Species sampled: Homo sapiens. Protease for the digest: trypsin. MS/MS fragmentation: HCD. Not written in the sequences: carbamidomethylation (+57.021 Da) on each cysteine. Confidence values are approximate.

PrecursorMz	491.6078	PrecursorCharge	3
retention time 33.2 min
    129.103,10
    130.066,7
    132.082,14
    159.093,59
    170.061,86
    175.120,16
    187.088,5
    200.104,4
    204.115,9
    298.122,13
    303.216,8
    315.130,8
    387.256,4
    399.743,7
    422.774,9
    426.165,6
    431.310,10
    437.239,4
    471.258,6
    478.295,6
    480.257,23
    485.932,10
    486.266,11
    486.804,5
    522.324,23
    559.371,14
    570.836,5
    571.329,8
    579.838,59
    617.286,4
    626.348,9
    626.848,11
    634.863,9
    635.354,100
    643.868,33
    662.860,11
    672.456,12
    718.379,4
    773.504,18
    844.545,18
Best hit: WQDAQATLQKKR - confident
PTMs: none
Molecular formula: C64H105N21O19
Error: +8.1 ppm
Matched intensity: 68%
Backbone bonds with an ion: 11 of 11
Protein: Sorting nexin-1 (SNX1, Q13596)
Peak assignments: y11-NH3++ (635.354), imm W (159.093), y10++ (579.838), y11++ (643.868), y9++ (522.324), y6 (773.504), y7 (844.545), y1 (175.120), y4 (559.371), b2-NH3 (298.122), y5 (672.456), p-NH3+++ M+1 (486.266), y3 (431.310), p-NH3+++ (485.932), y7++ (422.774), y11-H2O++ (634.863), y2 (303.216), internal-QDA (315.130), y10-NH3++ (571.329), y8-NH3++ (478.295), y8++ (486.804), y10-H2O++ (570.836), internal-AQ (200.104), y6++ (387.256)